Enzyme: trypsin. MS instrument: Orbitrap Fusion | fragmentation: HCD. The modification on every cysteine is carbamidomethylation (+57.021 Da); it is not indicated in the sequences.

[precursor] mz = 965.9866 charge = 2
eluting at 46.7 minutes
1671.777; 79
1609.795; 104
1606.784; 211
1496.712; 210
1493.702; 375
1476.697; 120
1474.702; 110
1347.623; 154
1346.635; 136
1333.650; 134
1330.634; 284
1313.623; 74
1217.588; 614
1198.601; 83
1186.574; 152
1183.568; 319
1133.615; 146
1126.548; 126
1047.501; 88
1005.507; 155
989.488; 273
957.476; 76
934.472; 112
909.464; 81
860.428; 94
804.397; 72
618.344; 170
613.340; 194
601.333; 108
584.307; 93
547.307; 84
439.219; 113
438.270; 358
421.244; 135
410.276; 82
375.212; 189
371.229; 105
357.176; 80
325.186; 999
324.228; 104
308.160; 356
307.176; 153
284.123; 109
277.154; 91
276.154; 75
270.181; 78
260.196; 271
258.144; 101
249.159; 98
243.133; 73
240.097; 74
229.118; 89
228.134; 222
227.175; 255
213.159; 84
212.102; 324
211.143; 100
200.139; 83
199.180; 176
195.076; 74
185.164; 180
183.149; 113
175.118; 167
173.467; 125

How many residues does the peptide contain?
Residue count: 18.

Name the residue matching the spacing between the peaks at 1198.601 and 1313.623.
Gap 115.022: aspartate (D), residue mass 115.027.

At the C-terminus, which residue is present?
Lysine, i.e. K.

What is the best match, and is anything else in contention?
NPIIYFGHGAQDASAELK, probability 99%

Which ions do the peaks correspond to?
internal-PI-CO: 183.149
b2-NH3: 195.076
internal-PI: 211.143
b2: 212.102
internal-EL: 243.133
internal-IY-CO: 249.159
y2: 260.196
internal-IY: 277.154
b3-H2O: 307.176
b3-NH3: 308.160
internal-PII: 324.228
b3: 325.186
y3-H2O: 371.229
a4: 410.276
b4-NH3: 421.244
b4: 438.270
y5: 547.307
b5-NH3: 584.307
b5: 601.333
y6: 618.344
precursor-NH3++: 957.476
y10: 989.488
y11: 1126.548
y12: 1183.568
b11: 1198.601
b12: 1313.623
y13: 1330.634
y14: 1493.702
y15: 1606.784
b16: 1671.777
Apparently also in the isolation window: LLVQQEPDASSFPNGGIR [z=2] - y1 175.118, b2 227.175, y6 613.340, y9 934.472, y10 1005.507, y12 1217.588, y13 1346.635